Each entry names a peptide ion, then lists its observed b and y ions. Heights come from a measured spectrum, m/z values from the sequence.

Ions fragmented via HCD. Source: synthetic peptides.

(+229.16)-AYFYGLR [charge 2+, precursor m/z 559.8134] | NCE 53
175.119	699	y1
288.203	50	y2
301.207	999	b1
345.224	60	y3
464.271	649	b2
508.288	30	y4
611.339	210	b3
655.356	20	y5
774.402	30	b4

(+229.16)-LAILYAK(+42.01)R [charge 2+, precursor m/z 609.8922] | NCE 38
175.119	999	y1
343.254	679	b1
345.224	60	y2
414.291	490	b2
416.262	70	y3
527.375	390	b3
579.325	120	y4
640.460	340	b4
692.409	140	y5
803.523	180	b5
805.493	120	y6
874.560	140	b6
876.530	280	y7
1044.666	50	b7

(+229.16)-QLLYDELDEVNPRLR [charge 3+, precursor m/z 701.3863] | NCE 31
175.119	235	y1
271.182	141	y4++
288.203	59	y2
328.204	59	y5++
358.229	176	b1
377.738	282	y6++
442.259	999	y7++
471.313	188	b2
499.773	59	y8++
541.357	94	y4
556.315	259	y9++
584.397	353	b3
620.836	529	y10++
655.400	82	y5
678.349	47	y11++
747.460	176	b4
754.468	47	y6
759.881	82	y12++
816.423	118	y13++
862.487	482	b5
872.965	212	y14++
883.511	71	y7
907.978	141	b13++
964.520	176	b14++
991.530	388	b6
998.538	71	y8
1104.614	82	b7
1111.622	12	y9
1219.641	364	b8
1240.664	12	y10
1348.683	129	b9
1447.752	24	b10
1561.795	24	b11

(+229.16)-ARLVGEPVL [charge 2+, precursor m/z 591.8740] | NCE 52
132.102	318	y1
231.170	454	y2
301.207	999	b1
328.223	182	y3
335.234	227	b4++
363.745	636	b5++
428.266	817	b6++
457.308	908	b2
476.793	727	b7++
570.393	227	b3
669.461	182	b4
726.482	545	b5
855.525	500	b6

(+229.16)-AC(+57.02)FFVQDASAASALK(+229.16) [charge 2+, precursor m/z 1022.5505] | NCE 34
301.207	420	b1
376.276	999	y1
461.238	519	b2
489.360	450	y2
560.397	340	y3
608.306	569	b3
647.429	450	y4
718.466	360	y5
755.375	849	b4
789.503	250	y6
854.443	739	b5
872.451	20	y14++
876.535	330	y7
947.572	759	y8
982.502	330	b6
1062.599	360	y9
1097.529	759	b7
1168.566	200	b8
1190.658	460	y10
1255.598	170	b9
1289.726	270	y11
1326.635	120	b10
1397.672	160	b11
1436.795	160	y12
1484.704	80	b12
1555.741	40	b13
1583.863	60	y13
1668.825	80	b14
1743.894	50	y14